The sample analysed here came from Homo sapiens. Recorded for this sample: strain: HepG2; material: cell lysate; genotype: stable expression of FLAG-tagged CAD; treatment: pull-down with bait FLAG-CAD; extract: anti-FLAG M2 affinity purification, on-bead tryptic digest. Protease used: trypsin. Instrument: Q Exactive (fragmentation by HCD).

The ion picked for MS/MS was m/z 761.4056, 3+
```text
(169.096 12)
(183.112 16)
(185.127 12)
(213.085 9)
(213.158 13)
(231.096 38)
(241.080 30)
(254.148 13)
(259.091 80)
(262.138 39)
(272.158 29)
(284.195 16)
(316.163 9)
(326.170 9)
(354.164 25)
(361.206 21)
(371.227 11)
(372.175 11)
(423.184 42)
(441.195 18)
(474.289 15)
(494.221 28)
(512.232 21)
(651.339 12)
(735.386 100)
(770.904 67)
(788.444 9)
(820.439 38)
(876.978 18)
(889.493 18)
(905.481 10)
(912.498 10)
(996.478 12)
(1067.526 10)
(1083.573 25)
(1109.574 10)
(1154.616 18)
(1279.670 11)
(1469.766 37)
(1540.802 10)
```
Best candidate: EELSALVAPAFAH(+57.02)TSQVLVDK
Confidence: good
Modifications: carbamidomethylation on H13
Monoisotopic mass: 2281.1954 Da
Precursor mass error: -0.2 ppm
Backbone bonds with an ion: 15 of 20
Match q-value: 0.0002
Source protein: Multifunctional protein CAD (CAD, P27708)
Neutral mass: 2281.195 Da
Order taken from the database: P9-A10, S15-V17, D20-K21
Identified fragments: 169.096: int. AP, 185.127: int. AL, 213.158: int. LV, 231.096: a2, 241.080: b2-H2O, 254.148: int. LSA-H2O, 259.091: b2, 262.138: y2, 272.158: int. LSA, 284.195: int. ALV, 316.163: int. PAF, 354.164: b3-H2O, 361.206: y3, 371.227: int. SALV, 372.175: b3, 441.195: b4-H2O, 474.289: y4, 512.232: b5-H2O, 651.339: y11^2, 735.386: y13^2, 770.904: y14^2, 788.444: y7, 820.439: y15^2, 876.978: y16^2, 889.493: y8, 912.498: y17^2, 1083.573: y9, 1154.616: y10, 1469.766: y13, 1540.802: y14